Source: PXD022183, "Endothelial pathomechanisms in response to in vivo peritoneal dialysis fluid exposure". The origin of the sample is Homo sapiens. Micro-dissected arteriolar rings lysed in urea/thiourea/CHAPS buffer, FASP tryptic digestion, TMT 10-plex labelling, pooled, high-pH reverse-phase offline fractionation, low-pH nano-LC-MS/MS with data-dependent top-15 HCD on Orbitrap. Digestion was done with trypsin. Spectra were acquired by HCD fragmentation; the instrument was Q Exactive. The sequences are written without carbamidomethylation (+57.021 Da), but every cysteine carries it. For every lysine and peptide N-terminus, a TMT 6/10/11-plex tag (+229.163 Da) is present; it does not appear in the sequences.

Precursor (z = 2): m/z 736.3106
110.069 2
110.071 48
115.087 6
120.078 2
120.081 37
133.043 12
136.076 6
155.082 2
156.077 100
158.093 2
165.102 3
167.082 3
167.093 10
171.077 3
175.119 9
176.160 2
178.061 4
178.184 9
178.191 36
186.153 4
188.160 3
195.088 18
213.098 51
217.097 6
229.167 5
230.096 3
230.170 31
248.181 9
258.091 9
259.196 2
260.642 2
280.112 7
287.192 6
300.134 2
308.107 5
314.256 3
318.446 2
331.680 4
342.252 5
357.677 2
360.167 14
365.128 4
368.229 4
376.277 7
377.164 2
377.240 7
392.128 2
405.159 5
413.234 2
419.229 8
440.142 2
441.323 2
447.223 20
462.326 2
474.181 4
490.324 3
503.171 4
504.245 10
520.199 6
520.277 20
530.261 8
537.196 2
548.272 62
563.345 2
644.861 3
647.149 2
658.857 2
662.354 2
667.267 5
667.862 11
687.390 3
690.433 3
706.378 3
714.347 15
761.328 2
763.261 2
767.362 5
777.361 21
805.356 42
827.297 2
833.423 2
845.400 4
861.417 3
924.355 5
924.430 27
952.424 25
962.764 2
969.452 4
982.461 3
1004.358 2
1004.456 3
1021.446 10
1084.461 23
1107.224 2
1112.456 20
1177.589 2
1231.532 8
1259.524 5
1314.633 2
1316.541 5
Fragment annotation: 156.077 is y(1) +H; 213.098 is y(2) +G; 360.167 is y(3) +F; 520.199 is y(4) +C; 667.267 is y(5) +F; 827.297 is y(6) +C; 924.355 is y(7) +P; 287.192 is b(1) +G; 447.223 is b(2) +C; 548.272 is b(3) +T; 805.356 is b(5) +PC; 952.424 is b(6) +F; 1112.456 is b(7) +C; 1259.524 is b(8) +F; 1316.541 is b(9) +G; 195.088 is y(2)-H2O; 530.261 is b(3)-H2O; 259.196 is a(1); 419.229 is a(2); 520.277 is a(3); 777.361 is a(5); 924.430 is a(6); 1084.461 is a(7); 1231.532 is a(8); 230.096 is internal-PC-CO; 258.091 is internal-PC; 280.112 is internal-CF-CO; 308.107 is internal-CF; 365.128 is internal-CFG; 405.159 is internal-PCF; 110.071 is imm(H); 120.081 is imm(F); 133.043 is imm(C(cam)); 230.170 is whole tag
Possible identities:
#1 GCTPCFCFGH | 0.99
Elemental formula: C60[13C]4H91N16[15N]O17S3 | Theoretical neutral mass: 1470.6046 Da | Error: +1.4 ppm | Source protein: Laminin subunit gamma-1 (LAMC1, P11047) | Location: 491-500 | Observed mass: 1470.607 Da